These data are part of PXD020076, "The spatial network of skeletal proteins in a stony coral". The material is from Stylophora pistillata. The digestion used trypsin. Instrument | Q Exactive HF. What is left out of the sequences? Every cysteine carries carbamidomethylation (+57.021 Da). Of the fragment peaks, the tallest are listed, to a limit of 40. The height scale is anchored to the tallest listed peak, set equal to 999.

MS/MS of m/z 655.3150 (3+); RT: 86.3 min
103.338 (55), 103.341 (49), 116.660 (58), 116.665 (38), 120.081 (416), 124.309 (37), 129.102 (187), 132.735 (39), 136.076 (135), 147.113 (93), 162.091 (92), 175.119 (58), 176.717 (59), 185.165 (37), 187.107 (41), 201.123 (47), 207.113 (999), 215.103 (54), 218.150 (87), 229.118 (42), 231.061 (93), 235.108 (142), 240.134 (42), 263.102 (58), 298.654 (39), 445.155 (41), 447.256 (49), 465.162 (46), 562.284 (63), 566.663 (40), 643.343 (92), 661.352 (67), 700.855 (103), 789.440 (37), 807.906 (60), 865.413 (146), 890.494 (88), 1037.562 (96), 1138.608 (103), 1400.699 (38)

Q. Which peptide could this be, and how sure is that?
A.
1. SFDDVDFTFTKVDTQAK - confident, 99%

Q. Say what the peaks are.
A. {"147.113": "y1 +K", "218.150": "y2 +A", "447.256": "y4 +TQ", "562.284": "y5 +D", "661.352": "y6 +V", "789.440": "y7 +K", "890.494": "y8 +T", "1037.562": "y9 +F", "1138.608": "y10 +T", "643.343": "y11(2+) +F", "1400.699": "y12 +D", "700.855": "y12(2+)", "807.906": "y14(2+) +DV", "865.413": "y15(2+) +D", "235.108": "b2 +SF", "465.162": "b4 +DD", "129.102": "y1-18", "201.123": "y2-17", "207.113": "a2", "187.107": "internal DV-28", "215.103": "internal DV", "231.061": "internal DD", "263.102": "internal FD", "445.155": "internal DDVD", "120.081": "immonium F"}

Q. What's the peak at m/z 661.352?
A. The m/z 661.352 peak is y6, meaning the last 6 residues (VDTQAK), charge 1+.